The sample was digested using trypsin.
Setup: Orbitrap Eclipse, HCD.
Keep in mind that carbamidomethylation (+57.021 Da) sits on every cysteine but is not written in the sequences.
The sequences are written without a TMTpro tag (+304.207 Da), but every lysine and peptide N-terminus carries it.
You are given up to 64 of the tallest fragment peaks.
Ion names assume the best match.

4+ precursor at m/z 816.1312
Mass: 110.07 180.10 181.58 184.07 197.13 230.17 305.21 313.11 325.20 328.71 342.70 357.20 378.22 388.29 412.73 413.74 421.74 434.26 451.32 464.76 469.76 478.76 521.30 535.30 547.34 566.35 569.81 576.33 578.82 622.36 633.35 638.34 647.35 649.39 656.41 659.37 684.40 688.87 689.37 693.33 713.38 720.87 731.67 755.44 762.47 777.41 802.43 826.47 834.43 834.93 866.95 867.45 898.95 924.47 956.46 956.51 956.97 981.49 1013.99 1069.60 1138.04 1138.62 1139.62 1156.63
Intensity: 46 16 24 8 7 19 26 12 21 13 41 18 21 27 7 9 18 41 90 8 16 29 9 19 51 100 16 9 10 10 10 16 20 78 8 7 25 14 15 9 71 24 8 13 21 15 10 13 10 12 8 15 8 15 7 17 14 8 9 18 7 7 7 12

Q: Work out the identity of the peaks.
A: 451.32 y1 +K, 566.35 y2 +D, 713.38 y3 +M[Oxidation], 357.20 y3++, 826.47 y4 +I, 413.74 y4++, 434.26 b1 +E, 547.34 b2 +L, 684.40 b3 +H, 342.70 b3++, 755.44 b4 +A, 378.22 b4++, 421.74 b5++ +S, 956.51 b6 +N, 478.76 b6++, 1069.60 b7 +I, 535.30 b7++, 1156.63 b8 +S, 578.82 b8++, 647.35 b9++ +H, 720.87 b10++ +M[Oxidation], 777.41 b11++ +L, 834.43 b12++ +N, 898.95 b13++ +E, 956.46 b14++ +D, 649.39 y3-CH4SO, 325.20 y3-CH4SO++, 762.47 y4-CH4SO, 412.73 b5-H2O++, 469.76 b6-H2O++, 1138.62 b8-H2O, 569.81 b8-H2O++, 638.34 b9-H2O++, 656.41 a3, 110.07 Imm-H, 305.21 tag ion, 834.93 b12++ isotope, 956.97 b14++ isotope, 1139.62 b8-H2O isotope

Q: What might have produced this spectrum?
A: ELHASNISHM[Oxidation]LNEDNS[Phospho]NEIM[Oxidation]DK
Confidence: confident, 99%
Next best: none found